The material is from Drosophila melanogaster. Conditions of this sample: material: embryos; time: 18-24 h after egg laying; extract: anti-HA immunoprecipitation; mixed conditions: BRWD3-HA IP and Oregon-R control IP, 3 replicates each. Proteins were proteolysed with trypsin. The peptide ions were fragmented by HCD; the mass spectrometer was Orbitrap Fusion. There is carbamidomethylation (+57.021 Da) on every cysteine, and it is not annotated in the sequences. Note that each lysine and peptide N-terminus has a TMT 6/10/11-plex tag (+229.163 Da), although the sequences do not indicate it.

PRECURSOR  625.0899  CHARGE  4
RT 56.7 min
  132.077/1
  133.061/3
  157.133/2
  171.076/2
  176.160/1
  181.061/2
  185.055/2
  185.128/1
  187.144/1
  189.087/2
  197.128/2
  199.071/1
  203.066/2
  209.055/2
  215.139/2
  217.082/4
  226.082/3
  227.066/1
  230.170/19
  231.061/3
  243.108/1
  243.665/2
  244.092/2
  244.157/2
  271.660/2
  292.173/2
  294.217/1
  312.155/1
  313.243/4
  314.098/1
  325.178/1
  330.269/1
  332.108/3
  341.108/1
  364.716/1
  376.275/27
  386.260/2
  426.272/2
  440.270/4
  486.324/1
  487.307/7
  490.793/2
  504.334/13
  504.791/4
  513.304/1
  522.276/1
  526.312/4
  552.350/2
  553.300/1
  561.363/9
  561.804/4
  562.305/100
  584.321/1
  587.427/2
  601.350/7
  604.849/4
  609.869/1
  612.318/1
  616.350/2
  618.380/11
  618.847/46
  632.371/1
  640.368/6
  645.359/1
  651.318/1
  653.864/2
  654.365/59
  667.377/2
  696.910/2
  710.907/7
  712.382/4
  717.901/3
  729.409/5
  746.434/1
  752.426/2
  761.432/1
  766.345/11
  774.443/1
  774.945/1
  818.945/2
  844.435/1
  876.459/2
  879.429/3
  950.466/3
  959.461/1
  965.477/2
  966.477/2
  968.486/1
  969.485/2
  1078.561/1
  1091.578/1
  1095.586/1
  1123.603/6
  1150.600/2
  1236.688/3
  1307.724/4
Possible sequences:
* KYEEDLALTDDQNQK	99%
Elemental formula: C100[13C]12H180N23[15N]3O37
Theoretical neutral mass: 2496.3316 Da
Intensity explained: 75%
Bond coverage: 13 of 14
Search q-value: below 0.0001
Neutral mass: 2496.330 Da
Order taken from the database: Y2-E3
Peaks accounted for: 376.275 [y(1)+]; 504.334 [y(2)+]; 618.380 [y(3)+]; 746.434 [y(4)+]; 587.427 [b(1)+]; 294.217 [b(1)++]; 440.270 [b(3)++]; 504.791 [b(4)++]; 1123.603 [b(5)+]; 562.305 [b(5)++]; 1236.688 [b(6)+]; 618.847 [b(6)++]; 1307.724 [b(7)+]; 654.365 [b(7)++]; 710.907 [b(8)++]; 761.432 [b(9)++]; 818.945 [b(10)++]; 876.459 [b(11)++]; 486.324 [y(2)-H2O+]; 487.307 [y(2)-NH3+]; 244.157 [y(2)-NH3++]; 601.350 [y(3)-NH3+]; 729.409 [y(4)-NH3+]; 844.435 [y(5)-NH3+]; 959.461 [y(6)-NH3+]; 553.300 [b(5)-H2O++]; 645.359 [b(7)-H2O++]; 752.426 [b(9)-H2O++]; 157.133 [LA-CO internal]; 185.128 [LA internal]; 187.144 [LT-CO internal]; 189.087 [TD-CO internal]; 197.128 [LT-H2O internal]; 199.071 [TD-H2O internal]; 203.066 [DD-CO internal]; 215.139 [LT internal]; 217.082 [TD internal]; 231.061 [DD internal]; 243.108 [QN internal]; 244.092 [DQ internal]; 314.098 [TDD-H2O internal]; 332.108 [TDD internal]; 230.170 [whole tag]